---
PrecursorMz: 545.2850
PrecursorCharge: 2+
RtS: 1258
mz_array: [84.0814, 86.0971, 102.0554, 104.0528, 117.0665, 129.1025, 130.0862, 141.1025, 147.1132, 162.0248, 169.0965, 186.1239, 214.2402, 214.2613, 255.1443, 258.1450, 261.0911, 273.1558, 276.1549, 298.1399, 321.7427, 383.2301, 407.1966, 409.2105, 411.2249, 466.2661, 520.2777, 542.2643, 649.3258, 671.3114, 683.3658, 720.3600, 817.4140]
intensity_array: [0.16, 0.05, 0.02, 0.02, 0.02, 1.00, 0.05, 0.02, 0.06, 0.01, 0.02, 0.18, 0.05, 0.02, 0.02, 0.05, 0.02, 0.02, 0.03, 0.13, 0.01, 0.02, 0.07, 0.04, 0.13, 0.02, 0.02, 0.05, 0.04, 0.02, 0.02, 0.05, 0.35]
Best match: SGKPAELMEK (very high, 99%)
Mods: none
Elemental formula: C46H80N12O16S
Calculated mass: 1088.5536 Da
Mass error: +1.7 ppm
Explained intensity: 86%
Bond coverage: 7 of 9
Order taken from the database: S1-K3
Fragment assignments: 129.1025 y_1-H2O, 817.4140 y_7, 84.0814 immonium K-NH3, 411.2249 PAEL internal, 298.1399 PAE internal, 407.1966 y_3, 147.1132 y_1, 86.0971 immonium L/I, 130.0862 y_1-NH3, 542.2643 PAELM internal, 720.3600 y_6, 258.1450 y_2-H2O, 649.3258 y_5, 409.2105 y_7²⁺, 276.1549 y_2, 520.2777 y_4, 671.3114 PAELME internal, 102.0554 immonium E, 104.0528 immonium M, 273.1558 b_3, 255.1443 b_3-H2O, 117.0665 a_2

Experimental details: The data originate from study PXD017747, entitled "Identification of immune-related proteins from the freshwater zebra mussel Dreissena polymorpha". Sample source (organism): Dreissena polymorpha. Digestion: trypsin. Measurements were performed with Q Exactive HF as the instrument.